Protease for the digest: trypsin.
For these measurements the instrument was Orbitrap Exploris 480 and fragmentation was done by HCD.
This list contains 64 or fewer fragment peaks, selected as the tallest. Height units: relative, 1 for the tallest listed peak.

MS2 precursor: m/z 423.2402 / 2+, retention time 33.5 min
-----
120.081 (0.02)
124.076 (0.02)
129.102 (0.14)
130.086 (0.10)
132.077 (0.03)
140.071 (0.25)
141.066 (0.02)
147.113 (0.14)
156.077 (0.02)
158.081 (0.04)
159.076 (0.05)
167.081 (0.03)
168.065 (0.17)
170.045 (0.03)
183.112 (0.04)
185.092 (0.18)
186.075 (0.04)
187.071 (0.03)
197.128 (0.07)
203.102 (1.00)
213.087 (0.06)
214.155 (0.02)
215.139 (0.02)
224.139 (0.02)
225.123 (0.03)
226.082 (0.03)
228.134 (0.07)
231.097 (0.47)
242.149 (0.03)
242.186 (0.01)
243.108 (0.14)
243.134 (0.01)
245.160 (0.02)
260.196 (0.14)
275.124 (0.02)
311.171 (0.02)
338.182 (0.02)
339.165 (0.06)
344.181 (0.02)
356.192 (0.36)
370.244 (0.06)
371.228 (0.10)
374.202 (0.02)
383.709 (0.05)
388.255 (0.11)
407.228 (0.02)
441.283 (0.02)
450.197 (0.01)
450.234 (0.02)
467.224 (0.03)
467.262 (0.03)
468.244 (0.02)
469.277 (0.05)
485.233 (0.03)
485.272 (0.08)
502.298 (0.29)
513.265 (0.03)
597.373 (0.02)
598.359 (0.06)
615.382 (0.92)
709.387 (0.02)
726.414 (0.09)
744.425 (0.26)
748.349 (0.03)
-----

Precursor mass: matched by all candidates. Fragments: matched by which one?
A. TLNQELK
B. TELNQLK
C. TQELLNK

Which one? B, TELNQLK.

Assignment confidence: near certain, 99%
Peak annotations:
147.11 y1
260.20 y2
388.26 y3
502.30 y4
615.38 y5
744.43 y6
231.10 b2
344.18 b3
129.10 y1-H2O
130.09 y1-NH3
242.19 y2-H2O
370.24 y3-H2O
371.23 y3-NH3
485.27 y4-NH3
598.36 y5-NH3
726.41 y6-H2O
213.09 b2-H2O
203.10 a2
214.16 internal-QL-CO
215.14 internal-EL-CO
225.12 internal-EL-H2O
228.13 internal-LN
242.15 internal-QL
243.11 internal-NQ
243.13 internal-EL
356.19 internal-LNQ
469.28 internal-LNQL
485.23 internal-ELNQ